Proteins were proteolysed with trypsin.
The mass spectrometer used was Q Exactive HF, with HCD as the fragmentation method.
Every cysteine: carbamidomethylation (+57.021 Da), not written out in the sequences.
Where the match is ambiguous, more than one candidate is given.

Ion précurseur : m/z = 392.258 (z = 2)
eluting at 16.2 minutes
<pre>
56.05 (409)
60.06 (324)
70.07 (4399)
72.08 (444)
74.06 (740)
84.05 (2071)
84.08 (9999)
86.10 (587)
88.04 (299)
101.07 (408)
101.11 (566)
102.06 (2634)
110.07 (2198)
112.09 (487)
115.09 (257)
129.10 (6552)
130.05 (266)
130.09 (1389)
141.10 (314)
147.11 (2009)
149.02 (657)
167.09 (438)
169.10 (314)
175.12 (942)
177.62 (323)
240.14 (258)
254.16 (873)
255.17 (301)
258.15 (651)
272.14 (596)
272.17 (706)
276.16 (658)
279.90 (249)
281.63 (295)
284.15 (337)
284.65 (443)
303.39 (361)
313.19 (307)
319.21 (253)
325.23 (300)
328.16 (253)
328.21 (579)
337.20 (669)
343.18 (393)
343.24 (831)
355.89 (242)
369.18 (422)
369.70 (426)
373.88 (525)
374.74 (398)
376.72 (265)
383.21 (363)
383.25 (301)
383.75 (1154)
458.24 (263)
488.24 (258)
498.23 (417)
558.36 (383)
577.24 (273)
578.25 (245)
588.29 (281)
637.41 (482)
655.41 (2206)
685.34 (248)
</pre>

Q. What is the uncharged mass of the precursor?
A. 782.501 Da; that is (m/z − 1.00728) times 2.

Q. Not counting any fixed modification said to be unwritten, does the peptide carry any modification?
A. None to report.

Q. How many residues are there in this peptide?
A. 7 residues long.

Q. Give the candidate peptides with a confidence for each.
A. KPSKPVK [probable]

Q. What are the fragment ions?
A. {"70.07": "imm(P)", "72.08": "imm(V)", "84.08": "imm(K-NH3)", "101.11": "a1", "129.10": "y1-H2O", "130.09": "y1-NH3", "147.11": "y1", "313.19": "b3", "319.21": "b6++", "325.23": "y3-H2O", "328.21": "y6++", "343.24": "y3", "383.25": "precursor-H2O++", "383.75": "precursor-NH3++", "558.36": "y5", "637.41": "b6", "655.41": "y6"}

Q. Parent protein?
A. Vascular endothelial zinc finger 1 (VEZF1, Q14119), residues 165 to 171.